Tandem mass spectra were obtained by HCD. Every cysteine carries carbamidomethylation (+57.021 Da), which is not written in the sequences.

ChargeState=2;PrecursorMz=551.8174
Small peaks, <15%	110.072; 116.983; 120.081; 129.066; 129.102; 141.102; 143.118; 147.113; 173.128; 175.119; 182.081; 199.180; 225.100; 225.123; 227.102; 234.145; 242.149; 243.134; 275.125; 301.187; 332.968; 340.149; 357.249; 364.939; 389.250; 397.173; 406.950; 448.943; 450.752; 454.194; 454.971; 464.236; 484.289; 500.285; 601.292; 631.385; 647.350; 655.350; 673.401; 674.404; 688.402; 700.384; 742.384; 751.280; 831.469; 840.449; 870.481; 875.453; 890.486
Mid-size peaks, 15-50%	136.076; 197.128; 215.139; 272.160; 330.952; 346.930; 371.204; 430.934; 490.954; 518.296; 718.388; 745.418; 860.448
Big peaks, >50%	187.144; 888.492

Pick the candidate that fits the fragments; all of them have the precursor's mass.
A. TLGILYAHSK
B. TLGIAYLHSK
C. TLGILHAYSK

B
Matches (b and y ions) = 8 for A, 10 for B and 7 for C.

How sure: 99%
Fragment annotation:
| m/z | ion |
|---|---|
| 110.072 | immonium H |
| 129.102 | y1-18 |
| 136.076 | immonium Y |
| 147.113 | y1 |
| 187.144 | a2 |
| 197.128 | b2-18 |
| 215.139 | b2 |
| 225.100 | internal HS |
| 234.145 | y2 |
| 242.149 | internal GIA |
| 272.160 | b3 |
| 371.204 | y3 |
| 484.289 | y4 |
| 647.350 | y5 |
| 700.384 | y6-18 |
| 718.388 | y6 |
| 831.469 | y7 |
| 870.481 | y8-18 |
| 888.492 | y8 |